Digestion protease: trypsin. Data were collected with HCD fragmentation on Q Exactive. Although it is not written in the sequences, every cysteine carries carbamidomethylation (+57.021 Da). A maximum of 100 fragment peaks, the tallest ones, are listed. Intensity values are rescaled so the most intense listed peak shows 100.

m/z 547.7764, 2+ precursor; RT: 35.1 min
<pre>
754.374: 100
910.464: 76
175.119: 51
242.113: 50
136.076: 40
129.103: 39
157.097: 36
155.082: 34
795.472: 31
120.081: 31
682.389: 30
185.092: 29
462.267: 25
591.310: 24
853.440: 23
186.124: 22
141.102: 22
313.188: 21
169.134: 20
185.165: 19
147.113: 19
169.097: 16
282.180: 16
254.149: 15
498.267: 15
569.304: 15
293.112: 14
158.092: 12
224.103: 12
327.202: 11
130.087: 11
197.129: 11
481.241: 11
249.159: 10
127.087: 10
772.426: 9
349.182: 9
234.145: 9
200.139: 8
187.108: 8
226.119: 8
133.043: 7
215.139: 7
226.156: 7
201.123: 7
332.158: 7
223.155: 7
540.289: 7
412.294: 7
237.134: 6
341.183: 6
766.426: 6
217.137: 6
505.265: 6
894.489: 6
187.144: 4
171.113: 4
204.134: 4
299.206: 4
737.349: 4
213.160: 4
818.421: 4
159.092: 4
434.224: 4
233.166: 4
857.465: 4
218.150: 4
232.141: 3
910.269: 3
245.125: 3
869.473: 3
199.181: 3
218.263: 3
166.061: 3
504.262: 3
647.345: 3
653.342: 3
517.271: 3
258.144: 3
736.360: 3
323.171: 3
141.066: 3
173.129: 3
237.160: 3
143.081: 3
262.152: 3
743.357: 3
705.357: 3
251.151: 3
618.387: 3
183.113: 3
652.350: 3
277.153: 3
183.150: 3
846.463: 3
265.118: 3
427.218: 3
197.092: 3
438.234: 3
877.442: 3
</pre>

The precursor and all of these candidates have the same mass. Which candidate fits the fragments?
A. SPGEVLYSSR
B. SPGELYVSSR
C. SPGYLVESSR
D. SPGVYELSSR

Chosen: D (SPGVYELSSR).

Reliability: 0.99
Fragment annotation: PG-CO internal (127.087), Imm-Y (136.076), PG internal (155.082), a2 (157.097), y1-NH3 (158.092), LS-CO internal (173.129), y1 (175.119), LS-H2O internal (183.113), b2 (185.092), LS internal (201.123), b3-H2O (224.103), b3 (242.113), y2-NH3 (245.125), PGV internal (254.149), y2 (262.152), YE-CO internal (265.118), YE internal (293.112), a4 (313.188), b4-H2O (323.171), y3-NH3 (332.158), b4 (341.183), y3 (349.182), y4 (462.267), y9++ (504.262), VYEL internal (505.265), y5 (591.310), y6-H2O (736.360), y6-NH3 (737.349), y6 (754.374), y7 (853.440), y8 (910.464)